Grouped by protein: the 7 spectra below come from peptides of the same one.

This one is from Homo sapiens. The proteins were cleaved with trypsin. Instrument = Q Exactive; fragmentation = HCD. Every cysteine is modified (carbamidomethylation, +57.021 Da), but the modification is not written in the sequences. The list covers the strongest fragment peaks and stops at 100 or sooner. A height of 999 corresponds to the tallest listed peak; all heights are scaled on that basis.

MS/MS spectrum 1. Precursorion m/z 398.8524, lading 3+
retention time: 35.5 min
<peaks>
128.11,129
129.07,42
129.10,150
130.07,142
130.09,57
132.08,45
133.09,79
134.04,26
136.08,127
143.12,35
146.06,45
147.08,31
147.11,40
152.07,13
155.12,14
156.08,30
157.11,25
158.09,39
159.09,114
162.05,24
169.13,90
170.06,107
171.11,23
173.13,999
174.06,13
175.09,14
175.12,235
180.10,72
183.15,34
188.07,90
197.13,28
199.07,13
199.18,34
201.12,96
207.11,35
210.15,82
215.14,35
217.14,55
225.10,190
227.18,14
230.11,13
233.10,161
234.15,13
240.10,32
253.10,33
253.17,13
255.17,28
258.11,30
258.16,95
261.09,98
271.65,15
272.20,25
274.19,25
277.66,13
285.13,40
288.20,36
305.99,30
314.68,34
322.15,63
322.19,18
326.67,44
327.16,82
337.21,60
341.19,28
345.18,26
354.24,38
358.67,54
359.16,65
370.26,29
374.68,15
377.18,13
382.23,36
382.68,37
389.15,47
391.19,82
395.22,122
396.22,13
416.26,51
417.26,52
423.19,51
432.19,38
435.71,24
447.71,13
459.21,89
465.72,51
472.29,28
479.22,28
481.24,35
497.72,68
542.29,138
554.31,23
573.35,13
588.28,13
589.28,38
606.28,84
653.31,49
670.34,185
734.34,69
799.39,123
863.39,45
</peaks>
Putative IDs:
1. SIMEQFHM[+15.9949]R [98%]
Peak assignments:
157.11: y(1)-H2O+
158.09: y(1)-NH3+
173.13: a(2)+
175.12: y(1)+
201.12: b(2)+
230.11: y(3)++
258.16: y(2)-CH4SO+
322.15: y(2)+
359.16: y(5)-NH3++
389.15: internal MEQ
395.22: y(3)-CH4SO+
423.19: y(6)-H2O++
432.19: y(6)++
459.21: y(3)+
465.72: y(7)-CH4SO++
497.72: y(7)++
542.29: y(4)-CH4SO+
606.28: y(4)+
670.34: y(5)-CH4SO+
734.34: y(5)+
799.39: y(6)-CH4SO+
863.39: y(6)+

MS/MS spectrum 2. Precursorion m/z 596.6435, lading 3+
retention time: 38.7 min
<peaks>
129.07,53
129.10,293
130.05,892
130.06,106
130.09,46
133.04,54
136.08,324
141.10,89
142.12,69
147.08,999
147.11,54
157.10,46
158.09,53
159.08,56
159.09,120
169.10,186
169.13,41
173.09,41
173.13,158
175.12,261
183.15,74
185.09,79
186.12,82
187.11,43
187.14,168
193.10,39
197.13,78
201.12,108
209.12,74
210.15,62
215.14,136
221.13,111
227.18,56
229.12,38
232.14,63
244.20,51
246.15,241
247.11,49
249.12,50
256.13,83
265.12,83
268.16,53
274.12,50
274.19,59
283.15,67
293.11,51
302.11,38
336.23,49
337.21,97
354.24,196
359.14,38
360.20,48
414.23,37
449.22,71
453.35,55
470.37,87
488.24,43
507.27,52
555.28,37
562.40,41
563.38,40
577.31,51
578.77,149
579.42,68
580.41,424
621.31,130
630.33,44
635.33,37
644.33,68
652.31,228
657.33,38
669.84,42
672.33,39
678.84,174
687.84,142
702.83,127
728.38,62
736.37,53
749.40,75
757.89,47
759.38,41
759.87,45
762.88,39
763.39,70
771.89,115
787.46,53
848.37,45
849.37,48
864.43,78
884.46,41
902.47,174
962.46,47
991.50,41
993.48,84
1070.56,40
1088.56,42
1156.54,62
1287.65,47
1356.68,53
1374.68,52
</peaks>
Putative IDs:
1. EYRKPIDWGAASPAVQ [98%]
Peak assignments:
129.07: y(1)-H2O+
130.05: y(1)-NH3+
136.08: imm. Y
141.10: internal PA-CO
147.08: y(1)+
157.10: internal SP-CO
159.08: internal AS
159.09: imm. W
169.10: internal PA
185.09: internal SP
229.12: y(2)-NH3+
246.15: y(2)+
256.13: internal ASP
265.12: a(2)+
268.16: internal PAV
274.12: internal DW-CO
293.11: b(2)+
302.11: internal DW
359.14: internal DWG
414.23: y(4)+
449.22: b(3)+
555.28: y(6)-NH3+
577.31: b(4)+
635.33: b(11)-H2O++
644.33: b(11)++
657.33: b(5)-NH3+
678.84: b(12)-H2O++
687.84: b(12)++
736.37: b(13)++
762.88: b(14)-H2O++
763.39: b(14)-H2O++ isotope
771.89: b(14)++
884.46: b(7)-H2O+
902.47: b(7)+
1088.56: b(8)+
1287.65: b(11)+
1356.68: b(12)-H2O+
1374.68: b(12)+

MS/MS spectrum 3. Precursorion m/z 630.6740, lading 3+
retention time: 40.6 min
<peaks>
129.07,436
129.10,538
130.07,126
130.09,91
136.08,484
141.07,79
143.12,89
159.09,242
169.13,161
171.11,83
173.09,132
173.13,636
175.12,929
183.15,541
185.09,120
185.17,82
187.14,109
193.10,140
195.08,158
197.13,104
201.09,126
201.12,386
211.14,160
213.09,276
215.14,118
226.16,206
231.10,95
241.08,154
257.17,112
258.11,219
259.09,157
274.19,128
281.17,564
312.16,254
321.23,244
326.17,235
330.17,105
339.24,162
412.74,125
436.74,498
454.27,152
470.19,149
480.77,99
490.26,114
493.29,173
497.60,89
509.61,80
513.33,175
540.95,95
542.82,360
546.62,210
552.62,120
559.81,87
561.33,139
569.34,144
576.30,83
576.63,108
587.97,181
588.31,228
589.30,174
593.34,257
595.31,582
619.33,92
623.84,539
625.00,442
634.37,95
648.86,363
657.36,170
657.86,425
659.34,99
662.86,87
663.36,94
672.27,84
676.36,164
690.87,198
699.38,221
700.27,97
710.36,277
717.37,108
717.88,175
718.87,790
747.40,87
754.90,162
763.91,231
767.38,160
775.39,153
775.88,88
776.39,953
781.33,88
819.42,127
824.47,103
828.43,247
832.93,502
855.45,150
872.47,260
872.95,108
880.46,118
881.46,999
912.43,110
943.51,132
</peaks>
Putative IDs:
1. KPIDW[+3.9949]GAASPAVQSFRR [90%]
Peak assignments:
159.09: imm. W
175.12: y(1)+
226.16: b(2)+
321.23: b(3)-H2O+
326.17: internal PID
339.24: b(3)+
454.27: b(4)+
480.77: y(8)++
559.81: y(10)++
587.97: y(16)+++
588.31: y(16)+++ isotope
623.84: y(12)++
625.00: precursor-NH3+++
676.36: y(5)-NH3+
710.36: y(13)-NH3++
718.87: y(13)++
767.38: y(14)-H2O++
776.39: y(14)++
832.93: y(15)++
872.95: y(16)-NH3++
881.46: y(16)++
943.51: y(8)-NH3+

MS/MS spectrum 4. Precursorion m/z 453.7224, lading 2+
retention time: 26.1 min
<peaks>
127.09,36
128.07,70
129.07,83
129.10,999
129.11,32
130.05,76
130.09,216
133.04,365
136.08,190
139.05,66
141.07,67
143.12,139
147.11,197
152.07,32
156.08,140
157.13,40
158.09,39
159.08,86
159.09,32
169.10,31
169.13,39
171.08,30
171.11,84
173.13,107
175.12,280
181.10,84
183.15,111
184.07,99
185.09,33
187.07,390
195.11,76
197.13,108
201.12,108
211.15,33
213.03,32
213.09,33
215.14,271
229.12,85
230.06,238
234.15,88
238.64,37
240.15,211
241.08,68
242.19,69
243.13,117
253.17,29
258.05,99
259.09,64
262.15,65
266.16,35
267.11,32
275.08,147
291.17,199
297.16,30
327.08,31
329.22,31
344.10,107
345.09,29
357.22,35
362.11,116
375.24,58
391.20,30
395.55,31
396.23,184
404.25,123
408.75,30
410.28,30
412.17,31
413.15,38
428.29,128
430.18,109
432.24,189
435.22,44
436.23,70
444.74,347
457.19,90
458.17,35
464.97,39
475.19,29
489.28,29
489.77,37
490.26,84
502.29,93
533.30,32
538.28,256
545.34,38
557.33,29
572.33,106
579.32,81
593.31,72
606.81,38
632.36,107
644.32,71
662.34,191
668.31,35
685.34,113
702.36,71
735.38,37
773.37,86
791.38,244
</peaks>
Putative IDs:
1. CNSIKVEG [90%]
Peak assignments:
133.04: a(1)+
187.07: y(2)-H2O+
258.05: b(2)-NH3+
275.08: b(2)+
344.10: b(3)-H2O+
345.09: b(3)-NH3+
362.11: b(3)+
432.24: y(4)+
457.19: b(4)-H2O+
458.17: b(4)-NH3+
475.19: b(4)+
632.36: y(6)+
685.34: b(6)-NH3+
702.36: b(6)+

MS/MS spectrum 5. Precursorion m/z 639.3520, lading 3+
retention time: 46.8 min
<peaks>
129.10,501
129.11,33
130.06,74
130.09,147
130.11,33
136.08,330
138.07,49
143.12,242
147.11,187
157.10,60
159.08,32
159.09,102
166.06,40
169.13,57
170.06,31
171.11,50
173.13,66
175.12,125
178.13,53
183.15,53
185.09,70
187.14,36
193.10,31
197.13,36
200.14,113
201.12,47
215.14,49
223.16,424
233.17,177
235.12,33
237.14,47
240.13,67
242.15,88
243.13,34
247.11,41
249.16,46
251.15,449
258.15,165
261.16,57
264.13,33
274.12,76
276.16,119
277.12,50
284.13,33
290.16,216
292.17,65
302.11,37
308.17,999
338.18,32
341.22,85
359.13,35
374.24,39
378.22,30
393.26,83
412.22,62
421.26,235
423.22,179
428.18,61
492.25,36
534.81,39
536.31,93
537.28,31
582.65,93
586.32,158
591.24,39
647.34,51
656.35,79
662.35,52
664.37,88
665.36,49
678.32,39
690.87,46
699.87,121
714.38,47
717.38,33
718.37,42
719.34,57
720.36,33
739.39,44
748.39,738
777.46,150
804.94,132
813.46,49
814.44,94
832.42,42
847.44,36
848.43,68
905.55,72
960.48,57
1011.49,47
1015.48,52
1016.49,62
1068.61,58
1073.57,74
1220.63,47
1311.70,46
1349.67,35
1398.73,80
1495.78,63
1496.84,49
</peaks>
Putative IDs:
1. AVHLPSGGQ[+0.9840]YKIQIFEK [95%]
Peak assignments:
129.10: y(1)-H2O+
130.09: y(1)-NH3+
136.08: imm. Y
143.12: a(2)+
147.11: y(1)+
157.10: internal PS-CO
171.11: b(2)+
185.09: internal PS
223.16: internal HL-CO
233.17: internal IF-CO
237.14: internal VH
242.15: internal IQ
251.15: internal HL
258.15: y(2)-H2O+
261.16: internal IF
276.16: y(2)+
277.12: internal FE
290.16: b(3)-H2O+
292.17: internal YK
308.17: b(3)+
393.26: a(4)+
421.26: b(4)+
423.22: y(3)+
428.18: internal PSGGQ[+0.9840]
534.81: y(8)++
536.31: y(4)+
582.65: y(15)+++
647.34: y(5)-NH3+
656.35: y(11)++
664.37: y(5)+
690.87: b(13)++
699.87: y(12)++
739.39: y(13)-H2O++
748.39: y(13)++
777.46: y(6)+
804.94: y(14)++
848.43: b(9)+
905.55: y(7)+
1011.49: b(10)+
1068.61: y(8)+
1311.70: y(11)+
1398.73: y(12)+
1495.78: y(13)+

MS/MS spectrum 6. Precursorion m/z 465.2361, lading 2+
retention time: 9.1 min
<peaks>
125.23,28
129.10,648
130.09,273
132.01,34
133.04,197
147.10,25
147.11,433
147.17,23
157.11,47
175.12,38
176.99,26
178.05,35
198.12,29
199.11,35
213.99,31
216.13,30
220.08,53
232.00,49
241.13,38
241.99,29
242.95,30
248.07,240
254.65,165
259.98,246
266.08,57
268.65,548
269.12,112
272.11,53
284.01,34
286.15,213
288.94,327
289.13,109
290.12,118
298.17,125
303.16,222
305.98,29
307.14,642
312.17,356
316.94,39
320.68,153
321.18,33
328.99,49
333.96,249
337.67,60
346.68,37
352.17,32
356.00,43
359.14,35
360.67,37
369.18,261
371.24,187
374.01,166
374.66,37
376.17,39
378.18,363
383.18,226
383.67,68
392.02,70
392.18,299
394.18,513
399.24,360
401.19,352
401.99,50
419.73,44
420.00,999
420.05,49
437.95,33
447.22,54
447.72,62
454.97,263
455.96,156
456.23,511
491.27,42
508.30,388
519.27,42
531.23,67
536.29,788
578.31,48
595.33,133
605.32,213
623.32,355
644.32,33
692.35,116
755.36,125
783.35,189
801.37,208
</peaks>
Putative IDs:
1. REIHSCK [95%]
Peak assignments:
129.10: y(1)-H2O+
130.09: y(1)-NH3+
133.04: imm. C(cam)
147.11: y(1)+
220.08: internal SC-CO
248.07: internal SC
268.65: b(4)++
269.12: b(2)-NH3+
286.15: b(2)+
289.13: y(2)-H2O+
290.12: y(2)-NH3+
303.16: b(5)-H2O++
307.14: y(2)+
312.17: b(5)++
371.24: a(3)+
376.17: y(3)-H2O+
383.18: b(6)-H2O++
383.67: b(6)-NH3++
392.18: b(6)++
394.18: y(3)+
399.24: b(3)+
456.23: precursor-H2O++
508.30: a(4)+
531.23: y(4)+
536.29: b(4)+
595.33: a(5)+
605.32: b(5)-H2O+
623.32: b(5)+
644.32: y(5)+
755.36: a(6)+
783.35: b(6)+

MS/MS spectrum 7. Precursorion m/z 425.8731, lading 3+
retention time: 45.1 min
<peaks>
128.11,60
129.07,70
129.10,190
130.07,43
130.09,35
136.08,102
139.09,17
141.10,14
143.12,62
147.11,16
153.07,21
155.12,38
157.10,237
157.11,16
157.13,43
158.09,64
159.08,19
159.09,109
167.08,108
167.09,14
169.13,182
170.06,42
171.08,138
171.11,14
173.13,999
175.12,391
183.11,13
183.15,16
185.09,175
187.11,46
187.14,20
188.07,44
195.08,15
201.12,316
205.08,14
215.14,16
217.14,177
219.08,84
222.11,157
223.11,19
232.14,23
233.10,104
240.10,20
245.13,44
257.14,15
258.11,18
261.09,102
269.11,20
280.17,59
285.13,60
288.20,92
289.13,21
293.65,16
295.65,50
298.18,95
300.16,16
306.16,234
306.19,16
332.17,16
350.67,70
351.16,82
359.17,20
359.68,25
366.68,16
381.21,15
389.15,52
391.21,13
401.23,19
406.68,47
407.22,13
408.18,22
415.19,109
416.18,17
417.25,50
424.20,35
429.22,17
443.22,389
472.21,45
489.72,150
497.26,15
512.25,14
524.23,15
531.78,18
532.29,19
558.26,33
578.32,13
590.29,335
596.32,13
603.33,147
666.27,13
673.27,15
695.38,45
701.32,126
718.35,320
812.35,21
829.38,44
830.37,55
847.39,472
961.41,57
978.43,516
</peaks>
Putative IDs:
1. PSIMEQFHMR [99%]
Peak assignments:
157.10: a(2)+
157.11: y(1)-H2O+
158.09: y(1)-NH3+
167.08: b(2)-H2O+
173.13: internal SI-CO
175.12: y(1)+
183.11: internal SI-H2O
185.09: b(2)+
201.12: internal SI
217.14: internal IM-CO
222.11: y(3)++
233.10: internal ME-CO
240.10: internal EQ-H2O
245.13: internal IM
257.14: internal FH-CO
258.11: internal EQ
261.09: internal ME
269.11: internal HM
280.17: b(3)-H2O+
285.13: internal FH
289.13: y(2)-NH3+
295.65: y(4)++
298.18: b(3)+
306.16: y(2)+
332.17: internal SIM
351.16: y(5)-NH3++
359.68: y(5)++
389.15: internal MEQ
415.19: y(6)-H2O++
424.20: y(6)++
429.22: b(4)+
443.22: y(3)+
489.72: y(7)++
558.26: b(5)+
590.29: y(4)+
701.32: y(5)-NH3+
718.35: y(5)+
829.38: y(6)-H2O+
830.37: y(6)-NH3+
847.39: y(6)+
961.41: y(7)-NH3+
978.43: y(7)+

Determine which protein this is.
Gamma-crystallin S (CRYGS, P22914).

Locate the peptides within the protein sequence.
CNSIKVEG (37-44), AVHLPSGGQYKIQIFEK (85-101), PSIMEQFHMR (116-125), SIMEQFHMR (117-125), REIHSCK (125-131), EYRKPIDWGAASPAVQ (156-171), KPIDWGAASPAVQSFRR (159-175).

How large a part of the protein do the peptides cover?
Coverage 34% (61/178 residues).